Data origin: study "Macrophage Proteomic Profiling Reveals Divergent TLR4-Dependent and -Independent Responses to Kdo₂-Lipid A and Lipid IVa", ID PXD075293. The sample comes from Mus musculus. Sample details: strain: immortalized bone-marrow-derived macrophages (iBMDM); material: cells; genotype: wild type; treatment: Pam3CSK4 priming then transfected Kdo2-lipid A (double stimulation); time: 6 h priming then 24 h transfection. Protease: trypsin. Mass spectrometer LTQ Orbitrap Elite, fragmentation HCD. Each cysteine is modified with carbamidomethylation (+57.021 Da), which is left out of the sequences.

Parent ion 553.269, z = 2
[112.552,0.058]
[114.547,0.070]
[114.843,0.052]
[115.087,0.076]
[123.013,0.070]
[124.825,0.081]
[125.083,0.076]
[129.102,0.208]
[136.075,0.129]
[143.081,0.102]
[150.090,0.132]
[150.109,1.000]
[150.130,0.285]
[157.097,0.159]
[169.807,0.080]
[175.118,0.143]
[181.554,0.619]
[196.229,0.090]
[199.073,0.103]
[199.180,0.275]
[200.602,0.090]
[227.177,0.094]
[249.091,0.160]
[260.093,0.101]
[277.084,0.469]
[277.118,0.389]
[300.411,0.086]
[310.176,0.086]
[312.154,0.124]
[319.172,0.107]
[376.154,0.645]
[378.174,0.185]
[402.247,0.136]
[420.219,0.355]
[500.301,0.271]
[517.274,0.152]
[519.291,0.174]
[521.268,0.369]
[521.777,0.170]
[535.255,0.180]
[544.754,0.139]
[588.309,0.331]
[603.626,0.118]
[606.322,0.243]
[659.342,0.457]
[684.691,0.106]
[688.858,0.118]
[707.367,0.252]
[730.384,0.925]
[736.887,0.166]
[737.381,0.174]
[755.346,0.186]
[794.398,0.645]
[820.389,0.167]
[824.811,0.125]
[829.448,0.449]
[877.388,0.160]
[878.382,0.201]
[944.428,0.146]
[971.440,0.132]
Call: M(ox)EVAAADVQR
Conf.: almost certain, 99%
Other possibilities: -
Modifications: oxidation on M1
Formula: C44H76N14O17S
Backbone bonds with an ion: 7 of 9
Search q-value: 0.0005
Species: Mus musculus
Specificity: one end was not made by the enzyme
Order taken from the database: M1-E2, V8-Q9
Identified fragments: y7 730.38 | b3 376.15 | b2 277.08 | y6 659.34 | y8 829.45 | parent-CH4SO^2 521.27 | y5 588.31 | a2 249.09 | y4 517.27 | y1 175.12 | parent-NH3^2 544.75 | y3 402.25 | b3-CH4SO 312.15